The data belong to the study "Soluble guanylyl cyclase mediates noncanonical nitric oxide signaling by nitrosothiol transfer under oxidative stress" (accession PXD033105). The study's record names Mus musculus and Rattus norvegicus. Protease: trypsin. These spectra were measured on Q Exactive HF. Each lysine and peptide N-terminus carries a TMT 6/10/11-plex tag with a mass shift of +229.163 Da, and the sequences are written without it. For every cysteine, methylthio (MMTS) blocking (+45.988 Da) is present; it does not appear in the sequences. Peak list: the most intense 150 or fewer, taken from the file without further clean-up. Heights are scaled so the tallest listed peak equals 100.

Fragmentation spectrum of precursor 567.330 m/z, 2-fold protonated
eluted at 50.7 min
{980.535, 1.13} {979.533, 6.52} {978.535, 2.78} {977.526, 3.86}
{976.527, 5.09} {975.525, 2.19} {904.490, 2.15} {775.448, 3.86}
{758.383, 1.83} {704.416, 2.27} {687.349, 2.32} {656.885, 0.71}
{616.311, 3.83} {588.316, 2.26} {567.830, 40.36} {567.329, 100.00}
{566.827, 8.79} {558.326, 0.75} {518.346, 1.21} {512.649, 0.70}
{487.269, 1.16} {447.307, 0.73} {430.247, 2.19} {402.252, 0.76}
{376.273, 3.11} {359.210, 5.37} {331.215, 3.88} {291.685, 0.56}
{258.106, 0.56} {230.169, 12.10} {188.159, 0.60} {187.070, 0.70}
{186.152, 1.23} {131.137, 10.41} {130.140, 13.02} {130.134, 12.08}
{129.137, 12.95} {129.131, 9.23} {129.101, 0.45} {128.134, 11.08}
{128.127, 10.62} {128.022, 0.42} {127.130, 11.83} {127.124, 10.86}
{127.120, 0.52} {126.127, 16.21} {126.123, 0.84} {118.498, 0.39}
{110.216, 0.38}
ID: EAGEAAK
How sure: 99%
Mods: only the fixed ones
Intensity explained: 89%
Observed mass: 1132.645 Da
Stretches of unproven order: none
Fragment assignments: 567.329 is p(2+); 567.830 is p(2+) isotope; 126.127 is tag reporter; 130.140 is tag reporter; 129.137 is tag reporter; 230.169 is whole tag; 130.134 is tag reporter; 127.130 is tag reporter; 128.134 is tag reporter; 127.124 is tag reporter; 128.127 is tag reporter; 131.137 is tag reporter; 129.131 is tag reporter; 359.210 is b1; 331.215 is a1; 775.448 is y6; 616.311 is b4; 376.273 is y1; 687.349 is b5; 704.416 is y5; 588.316 is a4; 430.247 is b2; 758.383 is b6; 518.346 is y3; 487.269 is b3; 126.123 is tag reporter; 402.252 is a2; 558.326 is p-18(2+); 447.307 is y2; 187.070 is int. GE; 258.106 is int. AGE; 127.120 is tag reporter